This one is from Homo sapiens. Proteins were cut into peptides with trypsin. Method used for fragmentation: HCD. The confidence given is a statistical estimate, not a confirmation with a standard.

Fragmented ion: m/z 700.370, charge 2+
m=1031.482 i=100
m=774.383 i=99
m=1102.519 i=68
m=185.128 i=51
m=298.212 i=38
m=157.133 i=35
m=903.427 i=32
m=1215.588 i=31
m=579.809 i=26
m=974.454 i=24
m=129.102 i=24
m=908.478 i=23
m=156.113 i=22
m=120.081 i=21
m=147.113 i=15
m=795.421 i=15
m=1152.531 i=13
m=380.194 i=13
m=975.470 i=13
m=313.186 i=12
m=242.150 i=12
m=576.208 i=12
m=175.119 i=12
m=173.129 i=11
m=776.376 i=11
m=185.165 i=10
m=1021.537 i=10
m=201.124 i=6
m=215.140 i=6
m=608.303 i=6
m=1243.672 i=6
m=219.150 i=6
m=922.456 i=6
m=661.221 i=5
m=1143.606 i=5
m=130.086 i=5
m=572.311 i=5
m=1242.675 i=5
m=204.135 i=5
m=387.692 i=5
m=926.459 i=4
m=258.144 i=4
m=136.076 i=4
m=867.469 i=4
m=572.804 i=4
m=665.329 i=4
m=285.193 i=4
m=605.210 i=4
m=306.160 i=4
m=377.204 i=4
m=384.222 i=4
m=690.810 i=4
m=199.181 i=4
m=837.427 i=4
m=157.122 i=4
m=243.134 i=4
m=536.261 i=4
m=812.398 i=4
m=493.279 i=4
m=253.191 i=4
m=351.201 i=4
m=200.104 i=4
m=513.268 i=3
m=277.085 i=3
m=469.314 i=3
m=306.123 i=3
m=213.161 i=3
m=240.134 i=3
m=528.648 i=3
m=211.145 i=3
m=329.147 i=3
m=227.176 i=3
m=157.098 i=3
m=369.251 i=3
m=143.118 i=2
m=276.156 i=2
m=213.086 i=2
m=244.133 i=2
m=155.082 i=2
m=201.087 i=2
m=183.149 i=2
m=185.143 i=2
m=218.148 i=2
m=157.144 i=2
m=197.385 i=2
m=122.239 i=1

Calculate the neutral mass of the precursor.
The neutral mass is 1398.725 Da, from (m/z − 1.00728) × 2.

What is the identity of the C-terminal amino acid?
R = arginine.

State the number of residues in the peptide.
Length: 13 residues.

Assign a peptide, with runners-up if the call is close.
1. AILAGAQ(+0.98)PIEEMR [99%]

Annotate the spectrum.
1031.482 [y9]; 774.383 [y6]; 1102.519 [y10]; 185.128 [b2]; 298.212 [b3]; 157.133 [a2]; 903.427 [y7]; 1215.588 [y11]; 974.454 [y8]; 313.186 [int LAGA]; 242.150 [int LAG]; 175.119 [y1]; 215.140 [int IE-CO]; 608.303 [y11++]; 387.692 [y6++]; 306.160 [y2]; 199.181 [int IL-CO]; 243.134 [int IE]; 200.104 [int AGA]; 211.145 [int PI]; 329.147 [int AGAQ(+0.98)]; 227.176 [int IL]; 369.251 [b4]; 201.087 [int AQ(+0.98)]; 183.149 [int PI-CO]

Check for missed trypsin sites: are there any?
The peptide contains none.